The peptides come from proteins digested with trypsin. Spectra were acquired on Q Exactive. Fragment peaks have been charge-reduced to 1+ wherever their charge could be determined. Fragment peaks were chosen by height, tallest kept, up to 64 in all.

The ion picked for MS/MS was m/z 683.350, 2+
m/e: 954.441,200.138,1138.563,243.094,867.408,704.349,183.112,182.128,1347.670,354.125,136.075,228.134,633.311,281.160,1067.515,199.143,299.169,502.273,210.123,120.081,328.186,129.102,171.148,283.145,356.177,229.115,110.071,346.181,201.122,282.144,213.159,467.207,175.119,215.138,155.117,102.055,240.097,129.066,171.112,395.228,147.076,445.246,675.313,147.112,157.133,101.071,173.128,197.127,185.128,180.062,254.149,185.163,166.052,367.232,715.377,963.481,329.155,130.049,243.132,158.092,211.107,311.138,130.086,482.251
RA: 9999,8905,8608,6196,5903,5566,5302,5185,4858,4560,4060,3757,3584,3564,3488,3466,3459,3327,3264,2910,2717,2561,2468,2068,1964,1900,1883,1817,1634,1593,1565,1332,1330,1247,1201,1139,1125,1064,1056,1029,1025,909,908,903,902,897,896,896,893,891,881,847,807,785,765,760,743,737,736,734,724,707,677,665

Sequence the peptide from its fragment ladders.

The precursor's neutral mass is 1364.685 Da, given m/z 683.350 and charge 2+.

Reading the y ions from the C-terminus, with water plus a proton (19.018) as the start:
y1 175.119: +156.101 = R
y ion 346.181: +171.062 = a gap that may be G + N (this step gives no order)
y ion 445.246: +99.065 = V
y ion 502.273: +57.027 = G
y ion 633.311: +131.038 = M
y ion 704.349: +71.038 = A
y ion 867.408: +163.059 = Y
y ion 954.441: +87.033 = S
y ion 1067.515: +113.074 = L/I
y ion 1138.563: +71.048 = A
From the end of the y ladder to the whole peptide (MH+): 227.13 = a gap that may be A + R, or L/I + N, or Q + V (this step gives no order)

The b series goes from the N-terminus, and its starting value is a proton (1.007):
b2 228.134: +227.127 = a gap that may be A + R, or L/I + N, or Q + V (this step gives no order)
b3 299.169: +71.035 = A

The steps fix [227.127]ALSYAMGV[171.062]R, where a mass stands for residues that they leave open. Each L may be isoleucine.

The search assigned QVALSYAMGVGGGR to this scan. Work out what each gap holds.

QV accounts for the 227.127 gap (calc. 227.127).
GGG accounts for the 171.062 gap (calc. 171.064).
Total: 1364.687 Da calculated, 1364.685 Da from the precursor.

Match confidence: almost certain, 99%
Assignments:
| m/z | ion |
|---|---|
| 101.07 | a1 |
| 136.08 | immonium Y |
| 157.13 | internal-AL-CO |
| 158.09 | y1-NH3 |
| 171.11 | internal-VA |
| 173.13 | internal-LS-CO |
| 175.12 | y1 |
| 183.11 | internal-LS-H2O |
| 185.13 | internal-AL |
| 200.14 | a2 |
| 201.12 | internal-LS |
| 210.12 | b2-H2O |
| 211.11 | b2-NH3 |
| 228.13 | b2 |
| 281.16 | b3-H2O |
| 282.14 | b3-NH3 |
| 299.17 | b3 |
| 329.16 | y4-NH3 |
| 346.18 | y4 |
| 395.23 | b4-NH3 |
| 445.25 | y5 |
| 502.27 | y6 |
| 633.31 | y7 |
| 704.35 | y8 |
| 715.38 | b7-H2O |
| 867.41 | y9 |
| 954.44 | y10 |
| 1067.52 | y11 |
| 1138.56 | y12 |